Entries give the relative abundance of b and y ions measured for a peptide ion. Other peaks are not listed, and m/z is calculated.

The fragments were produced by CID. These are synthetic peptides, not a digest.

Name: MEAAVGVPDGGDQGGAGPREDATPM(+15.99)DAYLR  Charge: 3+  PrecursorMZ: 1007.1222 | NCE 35
332.127|10 [b3]
502.233|10 [b5]
522.303|20 [y4]
559.254|40 [b6]
658.323|110 [b7]
804.378|10 [y14++]
960.947|40 [y18++]
1053.503|20 [y9]
1069.974|10 [b23++]
1075.482|80 [y21++]
1132.995|20 [y22++]
1181.522|999 [y23++]
1231.056|20 [y24++]
1259.567|360 [y25++]
1309.101|20 [y26++]
1344.620|10 [y27++]
1380.138|20 [y28++]

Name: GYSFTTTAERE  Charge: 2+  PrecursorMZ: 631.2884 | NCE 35
221.092|71 [b2]
304.162|214 [y2]
308.124|83 [b3]
353.672|36 [y6++]
404.196|24 [y7++]
433.204|333 [y3]
455.193|59 [b4]
477.730|48 [y8++]
504.241|488 [y4]
521.246|190 [y9++]
556.240|285 [b5]
557.762|999 [b10++]
602.778|119 [y10++]
605.289|535 [y5]
657.288|107 [b6]
706.337|606 [y6]
758.336|119 [b7]
807.384|654 [y7]
829.373|119 [b8]
954.453|238 [y8]
958.415|95 [b9]
1041.485|262 [y9]
1114.516|285 [b10]

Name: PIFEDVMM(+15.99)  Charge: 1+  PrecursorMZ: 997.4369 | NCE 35
297.094|40 [y2]
358.213|70 [b3]
396.162|30 [y3]
487.255|350 [b4]
511.189|40 [y4]
602.282|779 [b5]
640.232|60 [y5]
701.350|999 [b6]
787.300|200 [y6]
832.391|809 [b7]

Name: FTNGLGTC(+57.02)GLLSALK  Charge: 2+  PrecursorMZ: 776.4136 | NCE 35
249.123|20 [b2]
260.197|20 [y2]
331.234|30 [y3]
351.231|20 [y7++]
363.166|10 [b3]
418.266|150 [y4]
420.188|30 [b4]
531.350|100 [y5]
533.272|100 [b5]
566.823|10 [y11++]
590.293|20 [b6]
595.334|10 [y12++]
644.434|30 [y6]
652.356|250 [y13++]
691.341|30 [b7]
701.456|320 [y7]
702.879|60 [y14++]
851.372|20 [b8]
861.486|230 [y8]
962.534|170 [y9]
1019.555|999 [y10]
1021.477|40 [b10]
1132.639|110 [y11]
1134.561|70 [b11]
1189.661|160 [y12]
1221.593|30 [b12]
1292.630|30 [b13]
1303.704|50 [y13]
1405.714|70 [b14]

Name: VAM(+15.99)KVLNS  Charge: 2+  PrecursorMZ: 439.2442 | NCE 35
171.113|310 [b2]
220.093|280 [y2]
318.148|70 [b3]
329.701|20 [b6++]
333.177|110 [y3]
354.191|230 [y6++]
386.723|529 [b7++]
389.710|539 [y7++]
432.245|60 [y4]
446.243|50 [b4]
545.312|160 [b5]
560.340|280 [y5]
658.396|569 [b6]
707.376|999 [y6]
772.439|130 [b7]
778.413|190 [y7]

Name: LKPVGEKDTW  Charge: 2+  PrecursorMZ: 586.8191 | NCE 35
205.097|20 [y1]
242.186|180 [b2]
306.145|20 [y2]
421.172|20 [y3]
466.230|250 [y8++]
484.774|50 [b9++]
530.277|40 [y9++]
549.267|30 [y4]
735.331|70 [y6]
752.466|10 [b7]
834.399|20 [y7]
867.493|20 [b8]
931.452|999 [y8]
968.541|20 [b9]

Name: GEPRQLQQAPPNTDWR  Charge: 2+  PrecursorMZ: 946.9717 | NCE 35
361.198|270 [y2]
788.369|10 [y6]
853.940|999 [y14++]
885.421|90 [y7]
956.458|20 [y8]
1008.522|60 [b9]
1453.718|10 [y12]
1532.745|380 [b14]

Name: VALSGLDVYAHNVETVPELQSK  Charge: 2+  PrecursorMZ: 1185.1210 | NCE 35
362.203|10 [y3]
475.287|90 [y4]
604.330|10 [y5]
656.361|50 [b7]
690.859|10 [y12++]
701.383|999 [y6]
755.430|30 [b8]
800.451|90 [y7]
857.444|40 [y15++]
883.460|10 [b17++]
901.499|140 [y8]
914.957|40 [y16++]
918.493|30 [b9]
971.499|30 [y17++]
989.530|30 [b10]
1000.010|50 [y18++]
1030.542|150 [y9]
1043.526|100 [y19++]
1100.068|40 [y20++]
1112.068|10 [b21++]
1126.589|180 [b11]
1129.610|100 [y10]
1135.587|30 [y21++]
1240.632|110 [b12]
1243.653|180 [y11]
1339.700|190 [b13]
1380.712|260 [y12]
1451.749|220 [y13]
1468.743|170 [b14]
1569.791|80 [b15]
1614.812|210 [y14]
1668.859|649 [b16]
1713.881|80 [y15]
1828.908|40 [y16]
1894.954|50 [b18]

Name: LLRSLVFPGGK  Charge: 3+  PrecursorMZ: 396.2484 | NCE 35
179.608|250 [y4++]
227.175|20 [b2]
253.142|350 [y5++]
261.156|80 [y3]
292.200|100 [b5++]
302.676|90 [y6++]
341.734|400 [b6++]
358.208|999 [y4]
359.218|210 [y7++]
383.277|50 [b3]
415.268|190 [b7++]
463.795|20 [b8++]
470.309|30 [b4]
480.785|190 [y9++]
505.277|589 [y5]
537.327|210 [y10++]
583.393|160 [b5]
604.345|180 [y6]
682.461|310 [b6]
717.429|30 [y7]
829.529|100 [b7]

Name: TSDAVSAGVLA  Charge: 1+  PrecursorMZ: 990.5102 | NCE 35
430.266|10 [y5]
474.219|40 [b5]
517.298|100 [y6]
561.251|20 [b6]
616.366|20 [y7]
632.289|80 [b7]
687.404|30 [y8]
689.310|110 [b8]
788.378|999 [b9]
802.430|70 [y9]
901.463|969 [b10]

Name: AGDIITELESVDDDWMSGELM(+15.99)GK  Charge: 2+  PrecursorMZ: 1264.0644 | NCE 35
464.254|70 [y4]
470.261|50 [b5]
571.309|20 [b6]
593.296|30 [y5]
650.318|110 [y6]
700.351|80 [b7]
737.350|320 [y7]
793.329|20 [y14++]
813.435|120 [b8]
868.390|310 [y8]
914.392|20 [y16++]
942.478|250 [b9]
1029.510|100 [b10]
1054.470|220 [y9]
1085.980|30 [y19++]
1128.578|110 [b11]
1142.522|10 [y20++]
1169.497|160 [y10]
1200.035|30 [y21++]
1228.546|20 [y22++]
1243.605|70 [b12]
1284.524|160 [y11]
1358.632|50 [b13]
1399.550|999 [y12]
1473.659|90 [b14]
1498.619|200 [y13]
1585.651|629 [y14]
1659.738|70 [b15]
1714.693|230 [y15]
1790.779|100 [b16]
1827.778|140 [y16]
1877.811|40 [b17]
1934.832|10 [b18]
1956.820|40 [y17]